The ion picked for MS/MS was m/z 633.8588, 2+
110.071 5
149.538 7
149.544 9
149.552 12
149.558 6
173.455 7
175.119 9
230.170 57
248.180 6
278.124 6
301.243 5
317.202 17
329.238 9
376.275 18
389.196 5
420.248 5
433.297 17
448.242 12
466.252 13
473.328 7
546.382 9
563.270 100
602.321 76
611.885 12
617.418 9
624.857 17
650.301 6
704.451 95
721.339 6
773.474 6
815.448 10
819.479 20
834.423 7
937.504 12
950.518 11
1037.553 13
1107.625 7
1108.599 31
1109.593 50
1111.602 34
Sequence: [TMT6plex]-SMN[Deamidated]SALGK[TMT6plex] 0.99
Modified residues: a TMT 6/10/11-plex tag on the N-terminus, deamidation on N3 and a TMT 6/10/11-plex tag on K8 | Formula: C48[13C]8H97N11[15N]2O17S | Precursor error: -1.9 ppm | Backbone bonds with an ion: 7 of 7 | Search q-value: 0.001 | Species: Homo sapiens | Observed mass: 1265.703 Da | Order taken from the database: none
Fragment matches: whole tag = 230.170, b1 = 317.202, y1 = 376.275, a2 = 420.248, y2 = 433.297, b2 = 448.242, y3 = 546.382, b3 = 563.270, y4 = 617.418, precursor-H2O^2 = 624.857, b4 = 650.301, y5 = 704.451, b5 = 721.339, y6 = 819.479, b6 = 834.423, y7 = 950.518

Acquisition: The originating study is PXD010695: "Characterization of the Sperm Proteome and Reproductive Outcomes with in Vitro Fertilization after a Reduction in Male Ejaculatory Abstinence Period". Species sampled: Homo sapiens. The sample: material: sperm from semen; clinical group: normal. Cleavage enzyme: trypsin. Measured on Orbitrap Fusion (HCD).